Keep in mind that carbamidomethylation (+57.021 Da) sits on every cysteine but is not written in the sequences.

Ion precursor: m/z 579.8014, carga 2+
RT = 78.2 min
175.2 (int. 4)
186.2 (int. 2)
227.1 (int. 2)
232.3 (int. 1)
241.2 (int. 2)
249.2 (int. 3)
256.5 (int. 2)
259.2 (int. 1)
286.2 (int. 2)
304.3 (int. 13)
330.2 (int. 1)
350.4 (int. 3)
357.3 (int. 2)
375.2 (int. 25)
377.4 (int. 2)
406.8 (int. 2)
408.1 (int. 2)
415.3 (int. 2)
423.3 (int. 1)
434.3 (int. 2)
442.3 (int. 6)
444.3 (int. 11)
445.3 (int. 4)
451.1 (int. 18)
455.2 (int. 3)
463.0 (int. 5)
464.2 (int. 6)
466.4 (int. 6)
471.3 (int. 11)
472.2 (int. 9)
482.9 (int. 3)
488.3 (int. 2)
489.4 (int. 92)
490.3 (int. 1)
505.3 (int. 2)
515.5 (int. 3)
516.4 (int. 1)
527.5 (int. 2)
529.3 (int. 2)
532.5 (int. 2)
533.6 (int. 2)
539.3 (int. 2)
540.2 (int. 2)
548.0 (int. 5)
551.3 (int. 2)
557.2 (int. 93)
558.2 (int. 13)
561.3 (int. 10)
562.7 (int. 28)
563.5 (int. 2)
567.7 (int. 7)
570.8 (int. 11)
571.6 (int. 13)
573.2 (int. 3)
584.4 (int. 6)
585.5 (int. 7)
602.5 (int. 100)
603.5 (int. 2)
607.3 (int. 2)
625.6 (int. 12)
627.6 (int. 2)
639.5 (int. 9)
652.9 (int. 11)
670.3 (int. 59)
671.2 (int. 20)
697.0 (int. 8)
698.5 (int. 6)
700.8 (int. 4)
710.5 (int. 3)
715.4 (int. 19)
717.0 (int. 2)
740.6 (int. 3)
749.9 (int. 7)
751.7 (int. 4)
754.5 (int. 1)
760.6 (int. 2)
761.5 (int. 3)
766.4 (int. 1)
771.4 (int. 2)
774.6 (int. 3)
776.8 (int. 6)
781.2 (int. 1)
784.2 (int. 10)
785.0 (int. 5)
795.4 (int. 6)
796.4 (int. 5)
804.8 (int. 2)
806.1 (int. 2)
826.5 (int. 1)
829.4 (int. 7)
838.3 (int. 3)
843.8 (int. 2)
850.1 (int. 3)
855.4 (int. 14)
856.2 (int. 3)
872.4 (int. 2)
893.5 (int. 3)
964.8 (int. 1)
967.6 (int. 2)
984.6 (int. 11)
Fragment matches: 175.2 = y(1) +R, 304.3 = y(2) +E, 375.2 = y(3) +A, 489.4 = y(4) +N, 602.5 = y(5) +L, 715.4 = y(6) +L, 829.4 = y(7) +N, 451.1 = y(8)++ +A, 444.3 = b(4), 557.2 = b(5) +L, 670.3 = b(6) +L, 784.2 = b(7) +N, 855.4 = b(8) +A, 984.6 = b(9) +E, 286.2 = y(2)-H2O, 471.3 = y(4)-H2O, 584.4 = y(5)-H2O, 698.5 = y(6)-NH3, 539.3 = b(5)-H2O, 570.8 = p-H2O++, 445.3 = b(4) isotope, 490.3 = y(4) isotope, 558.2 = b(5) isotope, 603.5 = y(5) isotope, 671.2 = b(6) isotope, 785.0 = b(7) isotope, 856.2 = b(8) isotope
Interpretation: [Gln->pyro-Glu]-QFANLLNAER
Estimated confidence: 0.99
PTMs: cyclisation to pyroglutamate on the N-terminus | Calculated monoisotopic mass: 1157.5829 Da | Explained intensity: 67% | Backbone bonds with an ion: 8 of 9 | Protein: Pyrophosphate--fructose 6-phosphate 1-phosphotransferase (pfp, A0A179BY60) | Organism: Rhizobium leguminosarum

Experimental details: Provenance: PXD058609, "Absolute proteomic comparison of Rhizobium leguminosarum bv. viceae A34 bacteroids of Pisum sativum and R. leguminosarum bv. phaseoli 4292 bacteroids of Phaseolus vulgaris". Bacteroids purified from nodules, proteins acetone-precipitated, reduced, alkylated, digested with trypsin/Lys-C, spiked with Hi3 Phos B standard; nanoACQUITY UPLC 100 min gradient, LTQ-Orbitrap. Recorded for this sample: material: root nodule bacteroids. Protease for the digest: trypsin. Spectra from LTQ Orbitrap, fragmentation method CID. MS2 resolution: low (0.5 m/z tolerance).